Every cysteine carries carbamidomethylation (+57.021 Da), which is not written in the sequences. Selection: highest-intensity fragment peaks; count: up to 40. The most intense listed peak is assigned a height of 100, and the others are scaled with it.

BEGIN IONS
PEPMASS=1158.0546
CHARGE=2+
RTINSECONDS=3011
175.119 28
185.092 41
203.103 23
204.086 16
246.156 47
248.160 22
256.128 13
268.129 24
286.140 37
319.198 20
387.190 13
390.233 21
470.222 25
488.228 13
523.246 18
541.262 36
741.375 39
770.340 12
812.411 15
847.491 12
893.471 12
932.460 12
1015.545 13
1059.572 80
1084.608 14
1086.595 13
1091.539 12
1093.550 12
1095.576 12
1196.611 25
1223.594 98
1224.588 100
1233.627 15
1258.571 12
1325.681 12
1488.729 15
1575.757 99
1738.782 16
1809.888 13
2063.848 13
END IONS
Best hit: TTTTTAYSYEHPDKESLAATK - very high
Modified residues: none; Elemental formula: C100H155N25O38; Calculated monoisotopic mass: 2314.0965 Da; Mass error: -0.8 ppm; Matched intensity: 44%; Cleavages seen: 11 of 20; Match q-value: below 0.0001; Residues the ladder does not order: A6-Y7, P12-D13, K14-L17, T20-K21
Marked peaks:
248.160: y2
319.198: y3
390.233: y4
847.491: y8
1059.572: y10
1196.611: y11
1325.681: y12
1488.729: y13
1575.757: y14
1809.888: y16
203.103: b2
185.092: b2-H2O
286.140: b3-H2O
387.190: b4-H2O
488.228: b5-H2O
470.222: internal PDKE

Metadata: The material is from Schistosoma mansoni. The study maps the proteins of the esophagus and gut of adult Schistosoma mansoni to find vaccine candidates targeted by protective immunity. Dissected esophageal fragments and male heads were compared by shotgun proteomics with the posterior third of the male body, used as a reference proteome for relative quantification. Experimental condition: material: male head; time: adult, 45 days after mouse infection; sex: male. Proteolysis: trypsin.